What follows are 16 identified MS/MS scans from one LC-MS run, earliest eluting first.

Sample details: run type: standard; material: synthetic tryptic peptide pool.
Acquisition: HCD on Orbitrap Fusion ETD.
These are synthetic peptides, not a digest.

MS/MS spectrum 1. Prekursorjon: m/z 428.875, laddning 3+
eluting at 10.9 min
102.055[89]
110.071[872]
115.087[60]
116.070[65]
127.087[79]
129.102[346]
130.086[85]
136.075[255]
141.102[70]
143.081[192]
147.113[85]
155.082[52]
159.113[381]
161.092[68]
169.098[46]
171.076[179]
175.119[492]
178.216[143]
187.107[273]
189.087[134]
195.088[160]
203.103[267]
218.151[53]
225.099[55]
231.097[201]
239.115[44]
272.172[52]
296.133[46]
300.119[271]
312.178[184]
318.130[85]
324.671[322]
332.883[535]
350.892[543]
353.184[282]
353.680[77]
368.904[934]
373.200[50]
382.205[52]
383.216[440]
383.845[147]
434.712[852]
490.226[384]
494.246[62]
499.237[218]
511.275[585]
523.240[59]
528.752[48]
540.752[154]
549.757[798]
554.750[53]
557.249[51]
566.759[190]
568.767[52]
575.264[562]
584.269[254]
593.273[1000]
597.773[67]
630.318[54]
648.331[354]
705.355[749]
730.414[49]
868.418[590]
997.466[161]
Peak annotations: 102.055 immonium E; 110.071 immonium H; 136.075 immonium Y; 159.113 a2; 161.092 internal ST-CO; 169.098 b2-H2O; 171.076 internal ST-H2O; 175.119 y1; 187.107 b2; 189.087 internal ST; 195.088 internal GH; 203.103 internal TE-CO; 231.097 internal TE; 300.119 internal STE-H2O; 312.178 y2; 318.130 internal STE; 324.671 y5++; 353.184 y6++; 353.680 y6++ isotope; 383.216 y3; 434.712 y7++; 490.226 y8-H2O++; 494.246 y4-NH3; 499.237 y8++; 511.275 y4; 540.752 y9-H2O++; 549.757 y9++; 584.269 y10-H2O++; 593.273 y10++; 648.331 y5; 705.355 y6; 868.418 y7; 997.466 y8
Call: VSTEYGHQAHR
Conf.: confident, 99%
Close rivals: none found
Neutral mass: 1283.603 Da
Cleavage: one end was not made by the enzyme

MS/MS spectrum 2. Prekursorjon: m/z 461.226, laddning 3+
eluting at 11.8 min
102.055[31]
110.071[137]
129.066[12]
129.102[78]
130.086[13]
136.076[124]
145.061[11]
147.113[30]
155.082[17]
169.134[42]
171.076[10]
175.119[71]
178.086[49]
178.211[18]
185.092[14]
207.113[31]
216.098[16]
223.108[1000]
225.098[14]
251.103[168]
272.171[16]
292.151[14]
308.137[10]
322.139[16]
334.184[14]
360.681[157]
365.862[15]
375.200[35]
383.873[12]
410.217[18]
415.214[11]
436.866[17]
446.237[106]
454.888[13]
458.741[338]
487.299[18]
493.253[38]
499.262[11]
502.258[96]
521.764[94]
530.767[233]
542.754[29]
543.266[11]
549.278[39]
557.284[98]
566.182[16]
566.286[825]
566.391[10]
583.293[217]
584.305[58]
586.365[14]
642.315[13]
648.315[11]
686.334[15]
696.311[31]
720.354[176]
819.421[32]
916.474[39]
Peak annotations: 102.055 immonium E; 110.071 immonium H; 129.066 internal AG; 136.076 immonium Y; 145.061 internal GS; 175.119 y1; 185.092 internal SP; 216.098 internal AGS; 223.108 a2; 251.103 b2; 292.151 y5++; 322.139 b3; 334.184 internal PVH; 360.681 y6++; 375.200 y3; 410.217 y7++; 446.237 y4; 458.741 y8++; 493.253 y9-H2O++; 502.258 y9++; 521.764 y10-H2O++; 530.767 y10++; 557.284 y11-H2O++; 566.286 y11++; 583.293 y5; 584.305 y5 isotope; 720.354 y6; 819.421 y7; 916.474 y8
Call: SYAGSPVHHAAER
Conf.: confident, 99%
Close rivals: none found
Neutral mass: 1380.656 Da
Cleavage: one end was not made by the enzyme

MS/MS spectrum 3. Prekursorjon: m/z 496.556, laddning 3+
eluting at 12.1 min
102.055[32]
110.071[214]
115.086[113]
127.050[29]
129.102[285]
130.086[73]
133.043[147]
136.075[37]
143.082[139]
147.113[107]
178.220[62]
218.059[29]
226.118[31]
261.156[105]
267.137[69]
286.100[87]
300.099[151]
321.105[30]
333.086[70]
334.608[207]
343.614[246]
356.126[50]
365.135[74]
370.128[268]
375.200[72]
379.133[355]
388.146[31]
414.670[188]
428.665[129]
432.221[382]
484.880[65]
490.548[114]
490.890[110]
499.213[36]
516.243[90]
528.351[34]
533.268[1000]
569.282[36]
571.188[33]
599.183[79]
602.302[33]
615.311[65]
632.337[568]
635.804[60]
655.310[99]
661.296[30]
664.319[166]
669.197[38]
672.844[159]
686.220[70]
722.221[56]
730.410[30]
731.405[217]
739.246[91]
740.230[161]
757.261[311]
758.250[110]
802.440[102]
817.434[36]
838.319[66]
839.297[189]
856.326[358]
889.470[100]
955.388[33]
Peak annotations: 102.055 immonium E; 110.071 immonium H; 129.102 y1-H2O; 130.086 y1-NH3; 133.043 a1; 147.113 y1; 218.059 b2; 261.156 y2; 267.137 y5++; 300.099 b5++; 333.086 b3; 334.608 b6-H2O++; 343.614 b6++; 370.128 b7-H2O++; 375.200 y3; 379.133 b7++; 428.665 b8++; 432.221 y4; 490.548 prec-H2O+++; 490.890 prec-H2O+++ isotope; 516.243 y5-NH3; 533.268 y5; 569.282 y11-H2O++; 571.188 a5; 599.183 b5; 615.311 y6-NH3; 632.337 y6; 635.804 y12++; 655.310 y13-H2O++; 664.319 y13++; 686.220 b6; 731.405 y7; 739.246 b7-H2O; 757.261 b7; 802.440 y8; 838.319 b8-H2O; 856.326 b8; 889.470 y9; 955.388 b9
Call: C(+57.02)GDEHSAVVTGNNK
Conf.: confident, 99%
Close rivals: none found
Neutral mass: 1486.646 Da
Cleavage: one end was not made by the enzyme

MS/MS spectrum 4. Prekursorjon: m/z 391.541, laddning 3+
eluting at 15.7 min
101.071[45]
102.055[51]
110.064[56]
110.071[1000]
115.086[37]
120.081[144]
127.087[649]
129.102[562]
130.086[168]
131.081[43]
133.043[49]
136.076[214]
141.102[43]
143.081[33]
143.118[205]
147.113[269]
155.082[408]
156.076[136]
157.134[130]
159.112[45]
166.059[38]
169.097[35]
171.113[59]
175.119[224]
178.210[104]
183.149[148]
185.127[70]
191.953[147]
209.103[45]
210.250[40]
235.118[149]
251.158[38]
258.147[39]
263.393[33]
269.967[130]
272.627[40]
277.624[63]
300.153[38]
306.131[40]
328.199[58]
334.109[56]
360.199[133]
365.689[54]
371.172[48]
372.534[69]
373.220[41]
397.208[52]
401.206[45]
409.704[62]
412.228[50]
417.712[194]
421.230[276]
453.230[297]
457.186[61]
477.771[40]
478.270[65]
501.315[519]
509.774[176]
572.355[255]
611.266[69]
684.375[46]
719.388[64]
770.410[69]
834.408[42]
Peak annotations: 127.087 a2; 129.102 y1-H2O; 130.086 y1-NH3; 147.113 y1; 155.082 b2; 300.153 internal LAD; 328.199 y6-CH4SO++; 334.109 internal ADM(+15.99); 360.199 y6++; 372.534 y10+++; 397.208 internal PLAD; 417.712 y7++; 421.230 y8-CH4SO++; 453.230 y8++; 477.771 y9-CH4SO++; 501.315 y4; 509.774 y9++; 572.355 y5; 719.388 y6; 770.410 y7-CH4SO; 834.408 y7
Call: GPLADM(+15.99)APTRK
Conf.: confident, 99%
Close rivals: none found
Neutral mass: 1171.601 Da
Cleavage: one end was not made by the enzyme

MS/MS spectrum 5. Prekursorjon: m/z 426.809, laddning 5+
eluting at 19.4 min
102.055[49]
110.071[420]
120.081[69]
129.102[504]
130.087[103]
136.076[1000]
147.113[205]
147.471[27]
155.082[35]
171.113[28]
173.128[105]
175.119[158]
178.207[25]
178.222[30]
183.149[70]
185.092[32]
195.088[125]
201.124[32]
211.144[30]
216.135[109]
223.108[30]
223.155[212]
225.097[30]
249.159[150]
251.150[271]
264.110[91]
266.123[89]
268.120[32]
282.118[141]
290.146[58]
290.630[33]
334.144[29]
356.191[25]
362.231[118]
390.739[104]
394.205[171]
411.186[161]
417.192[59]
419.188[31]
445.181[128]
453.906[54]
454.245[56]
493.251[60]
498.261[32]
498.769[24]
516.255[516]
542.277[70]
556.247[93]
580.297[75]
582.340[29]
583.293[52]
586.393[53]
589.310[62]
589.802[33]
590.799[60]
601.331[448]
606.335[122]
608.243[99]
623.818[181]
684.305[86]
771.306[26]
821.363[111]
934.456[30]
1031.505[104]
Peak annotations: 102.055 immonium E; 110.071 immonium H; 136.076 immonium Y; 173.128 internal IS-CO; 175.119 y1; 183.149 internal PI-CO; 195.088 b2; 201.124 internal IS; 211.144 internal PI; 216.135 internal SK; 223.155 internal IH-CO; 225.097 internal HS; 251.150 internal IH; 264.110 b3-H2O; 266.123 internal HQ; 282.118 b3; 290.146 y2; 334.144 y5-NH3++; 411.186 y6++; 417.192 a4; 419.188 y3; 445.181 b4; 453.906 y11+++; 454.245 y11+++ isotope; 516.255 y8++; 556.247 y4; 580.297 y9++; 608.243 b5; 623.818 y10++; 684.305 y5; 771.306 b6; 821.363 y6; 934.456 y7; 1031.505 y8
Call: GHSYYYISKPIHQHEDR
Conf.: confident, 99%
Close rivals: none found
Neutral mass: 2129.009 Da
Cleavage: one end was not made by the enzyme

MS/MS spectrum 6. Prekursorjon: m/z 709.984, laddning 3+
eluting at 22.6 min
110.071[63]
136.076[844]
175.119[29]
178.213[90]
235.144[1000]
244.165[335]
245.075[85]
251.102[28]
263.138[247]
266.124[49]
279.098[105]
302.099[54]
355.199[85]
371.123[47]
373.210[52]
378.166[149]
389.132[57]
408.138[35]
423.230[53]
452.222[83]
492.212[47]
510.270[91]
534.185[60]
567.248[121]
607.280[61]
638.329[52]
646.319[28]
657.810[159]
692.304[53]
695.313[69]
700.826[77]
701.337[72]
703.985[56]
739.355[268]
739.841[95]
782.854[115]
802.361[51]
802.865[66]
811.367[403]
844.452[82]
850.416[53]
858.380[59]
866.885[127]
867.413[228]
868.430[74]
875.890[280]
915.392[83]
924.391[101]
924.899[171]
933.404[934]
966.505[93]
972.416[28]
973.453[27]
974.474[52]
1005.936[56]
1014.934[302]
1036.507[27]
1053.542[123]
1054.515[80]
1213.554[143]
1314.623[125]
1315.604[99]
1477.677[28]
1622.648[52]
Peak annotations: 110.071 immonium H; 136.076 immonium Y; 235.144 a2; 244.165 y2; 245.075 internal DE; 251.102 internal SY; 263.138 b2; 266.124 internal QH; 279.098 internal YD; 302.099 internal DEG; 355.199 y3-H2O; 373.210 y3; 378.166 b3; 389.132 internal DEGS; 408.138 internal YDE; 510.270 y4; 607.280 y10++; 638.329 y5; 657.810 y11++; 703.985 prec-H2O+++; 739.355 y6; 782.854 y13++; 802.361 y14-H2O++; 802.865 y14-NH3++; 811.367 y14++; 850.416 y7-NH3; 866.885 y15-H2O++; 867.413 y7; 868.430 y7 isotope; 875.890 y15++; 915.392 b8; 924.391 y16-H2O++; 924.899 y16-NH3++; 933.404 y16++; 966.505 y8; 1005.936 y17-H2O++; 1014.934 y17++; 1036.507 y9-NH3; 1053.542 y9; 1213.554 y10; 1314.623 y11; 1477.677 y12
Call: VYDEGSYTC(+57.02)SVQTQHEPK
Conf.: confident, 99%
Close rivals: none found
Neutral mass: 2126.930 Da
Cleavage: one end was not made by the enzyme

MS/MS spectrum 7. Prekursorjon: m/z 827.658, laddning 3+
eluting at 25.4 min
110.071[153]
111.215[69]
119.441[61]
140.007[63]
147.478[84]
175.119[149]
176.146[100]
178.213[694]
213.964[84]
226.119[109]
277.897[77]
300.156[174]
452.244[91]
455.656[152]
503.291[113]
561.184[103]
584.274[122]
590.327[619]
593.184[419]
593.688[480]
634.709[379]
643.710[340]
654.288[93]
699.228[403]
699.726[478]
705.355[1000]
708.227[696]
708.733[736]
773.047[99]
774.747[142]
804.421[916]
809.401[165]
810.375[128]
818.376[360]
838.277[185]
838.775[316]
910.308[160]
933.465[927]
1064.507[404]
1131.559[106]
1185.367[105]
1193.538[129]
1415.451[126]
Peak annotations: 110.071 immonium H; 175.119 y1; 455.656 b7++; 503.291 y4; 590.327 y5; 593.184 b9++; 593.688 b9++ isotope; 634.709 b10-H2O++; 643.710 b10++; 699.228 b11-H2O++; 699.726 b11-H2O++ isotope; 705.355 y6; 708.227 b11++; 708.733 b11++ isotope; 804.421 y7; 838.277 b13++; 838.775 b13++ isotope; 910.308 b7; 933.465 y8; 1064.507 y9; 1185.367 b9; 1193.538 y10; 1415.451 b11
Call: HDHEM(+15.99)EDC(+57.02)DTEMEVDSSQLR isolated at M+2
Conf.: confident, 99%
Close rivals: none found
Neutral mass: 2479.952 Da (M+2 peak)

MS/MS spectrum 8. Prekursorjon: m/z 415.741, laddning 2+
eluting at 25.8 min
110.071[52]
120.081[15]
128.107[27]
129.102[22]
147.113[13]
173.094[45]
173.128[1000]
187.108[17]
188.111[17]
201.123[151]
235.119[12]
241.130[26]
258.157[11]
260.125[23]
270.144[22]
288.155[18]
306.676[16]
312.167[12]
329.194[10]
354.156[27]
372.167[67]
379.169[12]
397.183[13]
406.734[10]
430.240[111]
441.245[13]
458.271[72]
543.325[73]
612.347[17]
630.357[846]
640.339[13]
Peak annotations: 173.094 y2; 173.128 a2; 201.123 b2; 258.157 internal TR; 270.144 b3-H2O; 288.155 b3; 306.676 y6-H2O++; 312.167 y3-NH3; 329.194 y3; 406.734 prec-H2O++; 430.240 y4; 458.271 internal SLTR; 543.325 y5; 612.347 y6-H2O; 630.357 y6
Call: SISLTRPG
Conf.: confident, 99%
Close rivals: none found
Neutral mass: 829.467 Da
Cleavage: one end was not made by the enzyme

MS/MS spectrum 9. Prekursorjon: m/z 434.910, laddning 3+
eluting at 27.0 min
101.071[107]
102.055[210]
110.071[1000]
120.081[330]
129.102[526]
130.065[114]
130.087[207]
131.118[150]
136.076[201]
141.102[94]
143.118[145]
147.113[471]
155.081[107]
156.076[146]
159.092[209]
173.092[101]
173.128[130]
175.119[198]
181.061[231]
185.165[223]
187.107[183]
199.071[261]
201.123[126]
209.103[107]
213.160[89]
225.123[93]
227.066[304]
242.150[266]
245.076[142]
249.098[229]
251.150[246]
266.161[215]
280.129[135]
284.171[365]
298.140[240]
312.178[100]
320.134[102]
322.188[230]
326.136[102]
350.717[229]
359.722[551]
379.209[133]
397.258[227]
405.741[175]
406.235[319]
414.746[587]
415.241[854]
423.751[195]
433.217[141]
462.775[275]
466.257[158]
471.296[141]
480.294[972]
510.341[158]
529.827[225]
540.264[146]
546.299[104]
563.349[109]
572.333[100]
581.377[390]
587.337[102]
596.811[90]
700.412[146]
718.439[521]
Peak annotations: 101.071 immonium Q; 102.055 a1; 110.071 immonium H; 129.102 y1-H2O; 130.087 y1-NH3; 147.113 y1; 185.165 internal VL-CO; 209.103 internal HA; 213.160 internal VL; 227.066 b2-H2O; 242.150 internal LQ; 245.076 b2; 251.150 internal IH; 266.161 y2-H2O; 284.171 y2; 322.188 internal HAI; 326.136 b3-H2O; 359.722 y6++; 379.209 internal LQH; 397.258 y3; 415.241 y7-NH3++; 423.751 y7++; 480.294 y8++; 510.341 y4; 529.827 y9++; 581.377 y5; 587.337 y10++; 718.439 y6
Call: EDVLQHAIIHK
Conf.: confident, 99%
Close rivals: none found
Neutral mass: 1301.708 Da
Cleavage: one end was not made by the enzyme

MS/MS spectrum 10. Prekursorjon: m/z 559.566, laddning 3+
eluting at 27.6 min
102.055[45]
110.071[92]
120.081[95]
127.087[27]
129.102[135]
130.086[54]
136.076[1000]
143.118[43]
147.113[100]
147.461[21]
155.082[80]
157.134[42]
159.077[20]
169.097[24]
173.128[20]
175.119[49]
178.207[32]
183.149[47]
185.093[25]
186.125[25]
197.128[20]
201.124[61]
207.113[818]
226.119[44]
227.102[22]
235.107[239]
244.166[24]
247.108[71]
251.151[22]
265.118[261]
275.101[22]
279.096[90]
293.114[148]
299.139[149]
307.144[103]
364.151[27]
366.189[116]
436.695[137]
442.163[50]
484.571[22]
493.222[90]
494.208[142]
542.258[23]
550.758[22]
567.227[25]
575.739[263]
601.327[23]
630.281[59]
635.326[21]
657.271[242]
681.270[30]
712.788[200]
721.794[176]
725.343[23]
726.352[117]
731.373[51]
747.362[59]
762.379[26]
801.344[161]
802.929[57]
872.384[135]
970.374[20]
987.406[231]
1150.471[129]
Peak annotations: 102.055 immonium E; 110.071 immonium H; 129.102 y1-H2O; 130.086 y1-NH3; 136.076 immonium Y; 147.113 y1; 207.113 a2; 235.107 b2; 265.118 internal YE-CO; 275.101 internal YE-H2O; 279.096 internal YD; 293.114 internal YE; 307.144 y2; 364.151 b3; 436.695 y7++; 442.163 internal YYD; 493.222 y3; 494.208 y8++; 567.227 y9-NH3++; 575.739 y9++; 630.281 y4; 657.271 y10++; 712.788 y11-H2O++; 721.794 y11++; 801.344 y6; 872.384 y7; 970.374 y8-NH3; 987.406 y8; 1150.471 y9
Call: AYEYYDAGNHWC(+57.02)K
Conf.: confident, 99%
Close rivals: none found
Neutral mass: 1675.676 Da
Cleavage: one end was not made by the enzyme

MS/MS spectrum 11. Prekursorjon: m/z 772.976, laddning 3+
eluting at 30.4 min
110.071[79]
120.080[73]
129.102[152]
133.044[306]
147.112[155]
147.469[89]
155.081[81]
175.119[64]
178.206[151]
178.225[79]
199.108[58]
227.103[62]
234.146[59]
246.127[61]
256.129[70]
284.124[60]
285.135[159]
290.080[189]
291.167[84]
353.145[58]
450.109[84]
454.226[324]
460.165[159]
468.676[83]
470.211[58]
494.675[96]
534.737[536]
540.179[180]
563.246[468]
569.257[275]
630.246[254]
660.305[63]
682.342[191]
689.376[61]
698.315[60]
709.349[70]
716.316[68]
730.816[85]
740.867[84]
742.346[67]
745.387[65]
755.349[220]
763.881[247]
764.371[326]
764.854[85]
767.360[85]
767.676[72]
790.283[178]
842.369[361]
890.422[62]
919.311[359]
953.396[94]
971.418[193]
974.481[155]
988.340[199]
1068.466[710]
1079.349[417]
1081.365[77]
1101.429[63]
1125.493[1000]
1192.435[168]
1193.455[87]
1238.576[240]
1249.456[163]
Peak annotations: 110.071 immonium H; 120.080 immonium F; 129.102 y1-H2O; 133.044 immonium C(cam); 147.112 y1; 155.081 internal GP; 199.108 internal PE-CO; 227.103 internal PE; 234.146 y2; 284.124 internal GPE; 285.135 b2; 290.080 internal C(+57.02)E; 291.167 y3; 450.109 internal C(+57.02)C(+57.02)E; 454.226 y4; 460.165 b7++; 470.211 b4; 534.737 y9++; 540.179 b8++; 563.246 y10++; 569.257 y5; 630.246 b5; 682.342 y6; 790.283 b6; 842.369 y7; 919.311 b7; 953.396 y8-H2O; 971.418 y8; 1068.466 y9; 1079.349 b8; 1125.493 y10; 1192.435 b9; 1193.455 b9 isotope; 1238.576 y11; 1249.456 b10
Call: FHNAC(+57.02)C(+57.02)EC(+57.02)IGPEC(+57.02)IDYGSK
Conf.: confident, 99%
Close rivals: none found
Neutral mass: 2315.906 Da
Cleavage: one end was not made by the enzyme

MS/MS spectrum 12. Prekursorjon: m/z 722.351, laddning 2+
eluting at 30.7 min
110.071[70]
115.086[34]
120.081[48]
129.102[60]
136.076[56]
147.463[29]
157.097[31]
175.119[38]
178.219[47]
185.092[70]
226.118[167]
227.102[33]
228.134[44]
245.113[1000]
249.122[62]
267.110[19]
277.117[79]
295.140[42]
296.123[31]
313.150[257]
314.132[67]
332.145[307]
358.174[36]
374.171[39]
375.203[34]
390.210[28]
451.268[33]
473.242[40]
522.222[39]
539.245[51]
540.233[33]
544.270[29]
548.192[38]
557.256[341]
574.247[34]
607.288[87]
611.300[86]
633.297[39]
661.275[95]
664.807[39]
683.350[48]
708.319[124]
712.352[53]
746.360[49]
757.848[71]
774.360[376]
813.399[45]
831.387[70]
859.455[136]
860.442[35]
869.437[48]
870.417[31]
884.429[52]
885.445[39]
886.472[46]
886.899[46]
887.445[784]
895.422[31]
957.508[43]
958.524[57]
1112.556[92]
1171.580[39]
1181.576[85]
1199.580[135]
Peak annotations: 110.071 immonium H; 136.076 immonium Y; 157.097 internal SP-CO; 185.092 internal SP; 226.118 internal PQ; 227.102 y2-H2O; 245.113 y2; 295.140 internal PQS-H2O; 313.150 internal PQS; 314.132 y3-H2O; 332.145 y3; 451.268 b4; 539.245 y5-H2O; 540.233 y5-NH3; 548.192 internal SHC(+57.02)Y; 557.256 y5; 574.247 internal HC(+57.02)YI; 611.300 b5; 746.360 a6; 774.360 b6; 859.455 a7; 869.437 b7-H2O; 887.445 b7; 1112.556 b9; 1171.580 a10; 1181.576 b10-H2O; 1199.580 b10
Call: LISHC(+57.02)YIPQSPE
Conf.: confident, 99%
Close rivals: none found
Neutral mass: 1442.687 Da
Cleavage: one end was not made by the enzyme

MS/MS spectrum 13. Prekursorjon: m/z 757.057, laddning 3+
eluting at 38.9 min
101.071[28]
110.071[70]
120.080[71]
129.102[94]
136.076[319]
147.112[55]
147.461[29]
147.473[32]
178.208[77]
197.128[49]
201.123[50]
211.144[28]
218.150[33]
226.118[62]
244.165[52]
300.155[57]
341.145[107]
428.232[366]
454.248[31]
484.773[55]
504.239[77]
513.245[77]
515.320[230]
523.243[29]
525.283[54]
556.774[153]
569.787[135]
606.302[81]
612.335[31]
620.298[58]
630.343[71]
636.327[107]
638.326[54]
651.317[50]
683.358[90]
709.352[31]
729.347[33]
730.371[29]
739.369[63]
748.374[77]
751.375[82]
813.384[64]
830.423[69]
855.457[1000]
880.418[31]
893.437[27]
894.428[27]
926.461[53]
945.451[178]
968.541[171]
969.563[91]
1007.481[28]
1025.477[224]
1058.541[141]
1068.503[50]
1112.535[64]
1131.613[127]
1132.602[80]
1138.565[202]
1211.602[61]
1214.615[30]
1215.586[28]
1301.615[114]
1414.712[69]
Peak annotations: 101.071 immonium Q; 110.071 immonium H; 129.102 y1-H2O; 136.076 immonium Y; 147.112 y1; 201.123 y2-NH3; 211.144 internal LP; 218.150 y2; 226.118 internal PQ; 341.145 internal PQD; 428.232 y8++; 484.773 y9++; 504.239 b9-H2O++; 513.245 b9++; 515.320 y5; 523.243 b4; 569.787 b10++; 612.335 y6-H2O; 630.343 y6; 636.327 b5; 651.317 b11++; 751.375 prec-NH3+++; 855.457 y8; 893.437 b8-H2O; 894.428 b8-H2O isotope; 926.461 b16++; 968.541 y9; 1007.481 b9-H2O; 1025.477 b9; 1131.613 y10; 1132.602 y10 isotope; 1138.565 b10; 1301.615 b11; 1414.712 b12
Call: WHAQISTSNLYLPQDPTVAK
Conf.: confident, 99%
Close rivals: none found
Neutral mass: 2268.149 Da
Cleavage: one end was not made by the enzyme

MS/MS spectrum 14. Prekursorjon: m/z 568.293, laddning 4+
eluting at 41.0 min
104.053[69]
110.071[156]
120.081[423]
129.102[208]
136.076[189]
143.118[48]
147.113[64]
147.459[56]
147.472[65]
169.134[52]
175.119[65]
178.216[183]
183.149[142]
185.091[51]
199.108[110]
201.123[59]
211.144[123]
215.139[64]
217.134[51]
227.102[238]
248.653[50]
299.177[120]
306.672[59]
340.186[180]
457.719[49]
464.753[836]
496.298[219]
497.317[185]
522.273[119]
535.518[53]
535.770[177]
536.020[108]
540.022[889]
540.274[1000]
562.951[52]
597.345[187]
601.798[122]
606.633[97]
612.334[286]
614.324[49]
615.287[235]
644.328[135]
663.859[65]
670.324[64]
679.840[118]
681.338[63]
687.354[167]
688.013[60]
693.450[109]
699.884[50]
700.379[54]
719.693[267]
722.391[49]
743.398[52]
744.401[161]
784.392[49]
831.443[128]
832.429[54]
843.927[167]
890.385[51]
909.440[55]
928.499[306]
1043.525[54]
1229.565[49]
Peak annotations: 104.053 immonium M; 110.071 immonium H; 120.081 immonium F; 175.119 y1; 183.149 a2; 185.091 internal PS; 199.108 internal PE-CO; 201.123 internal SL; 211.144 b2; 227.102 internal PE; 248.653 y4++; 299.177 y5++; 340.186 b3; 464.753 y8++; 496.298 y4; 522.273 y9++; 540.022 y19++++; 540.274 y19++++ isotope; 562.951 y15+++; 597.345 y5; 606.633 y16+++; 614.324 b11++; 644.328 y17+++; 679.840 y12++; 719.693 y19+++; 784.392 b7; 831.443 y7; 843.927 y15++; 909.440 y16++; 928.499 y8; 1043.525 y9
Call: LPELMAEKDSLDPSFTHALR
Conf.: confident, 99%
Close rivals: none found
Neutral mass: 2269.143 Da
Cleavage: one end was not made by the enzyme

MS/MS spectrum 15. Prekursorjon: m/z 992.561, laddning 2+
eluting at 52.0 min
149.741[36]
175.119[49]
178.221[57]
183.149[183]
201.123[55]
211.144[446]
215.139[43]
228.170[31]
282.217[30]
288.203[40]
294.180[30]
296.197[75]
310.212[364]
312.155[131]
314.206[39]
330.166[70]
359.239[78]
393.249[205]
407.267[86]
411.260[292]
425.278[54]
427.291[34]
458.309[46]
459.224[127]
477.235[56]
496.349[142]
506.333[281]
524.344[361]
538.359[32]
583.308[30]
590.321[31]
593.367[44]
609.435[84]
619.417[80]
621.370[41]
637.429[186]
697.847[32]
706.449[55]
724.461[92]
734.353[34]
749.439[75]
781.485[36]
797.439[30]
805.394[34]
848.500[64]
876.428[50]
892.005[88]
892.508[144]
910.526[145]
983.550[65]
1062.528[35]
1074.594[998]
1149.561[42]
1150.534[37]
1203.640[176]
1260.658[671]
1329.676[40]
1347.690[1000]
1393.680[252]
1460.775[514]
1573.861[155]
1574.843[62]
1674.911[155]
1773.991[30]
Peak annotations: 175.119 y1; 183.149 a2; 201.123 internal VT; 211.144 b2; 215.139 internal TL; 282.217 a3; 288.203 y2; 296.197 internal LVT-H2O; 310.212 b3; 314.206 internal LVT; 359.239 y3; 393.249 b4-H2O; 411.260 b4; 427.291 internal LVTL; 458.309 y4; 496.349 a5; 506.333 b5-H2O; 524.344 b5; 609.435 a6; 619.417 b6-H2O; 621.370 y5; 637.429 b6; 706.449 b7-H2O; 724.461 b7; 781.485 b8; 848.500 y7; 892.508 b9-H2O; 910.526 b9; 983.550 prec-H2O++; 1074.594 y9; 1203.640 y10; 1260.658 y11; 1329.676 y12-H2O; 1347.690 y12; 1460.775 y13; 1573.861 y14; 1574.843 y14 isotope; 1674.911 y15; 1773.991 y16
Call: PLVTLLSGEPEVQYVALR
Conf.: confident, 99%
Close rivals: none found
Neutral mass: 1983.107 Da
Cleavage: one end was not made by the enzyme

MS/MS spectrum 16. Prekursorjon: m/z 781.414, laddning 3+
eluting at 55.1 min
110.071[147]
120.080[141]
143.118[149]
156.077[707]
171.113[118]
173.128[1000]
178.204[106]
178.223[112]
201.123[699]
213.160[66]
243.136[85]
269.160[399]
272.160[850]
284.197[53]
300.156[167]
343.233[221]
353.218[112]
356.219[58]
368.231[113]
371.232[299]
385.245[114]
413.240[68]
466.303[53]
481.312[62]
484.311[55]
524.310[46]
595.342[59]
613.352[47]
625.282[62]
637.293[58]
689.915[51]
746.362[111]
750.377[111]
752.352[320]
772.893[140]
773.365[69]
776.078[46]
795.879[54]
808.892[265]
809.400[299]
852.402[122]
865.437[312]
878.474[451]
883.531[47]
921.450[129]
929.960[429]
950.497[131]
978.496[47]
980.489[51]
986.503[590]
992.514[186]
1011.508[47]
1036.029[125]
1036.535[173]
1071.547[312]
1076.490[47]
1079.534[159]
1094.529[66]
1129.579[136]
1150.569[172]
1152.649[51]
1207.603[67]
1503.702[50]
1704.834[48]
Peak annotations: 110.071 immonium H; 143.118 internal AV-CO; 156.077 y1; 171.113 internal AV; 173.128 a2; 201.123 b2; 213.160 internal VL; 243.136 internal LE; 269.160 y2; 272.160 b3; 284.197 internal IAV; 343.233 a4; 353.218 b4-H2O; 356.219 internal LEL; 368.231 y3; 371.232 b4; 413.240 internal AVLE; 466.303 b5-H2O; 481.312 y4; 484.311 b5; 595.342 b6-H2O; 613.352 b6; 752.352 y13++; 772.893 b14-NH3++; 808.892 y14++; 809.400 y14++ isotope; 865.437 y15++; 878.474 y8; 921.450 y16-NH3++; 929.960 y16++; 986.503 y17++; 992.514 y9; 1036.029 y18++; 1036.535 y18++ isotope; 1071.547 y19++; 1129.579 y10; 1503.702 y13
Call: SIAVLELIC(+57.02)DVHNPGQDLVIH
Conf.: confident, 99%
Close rivals: none found
Neutral mass: 2341.220 Da
Cleavage: one end was not made by the enzyme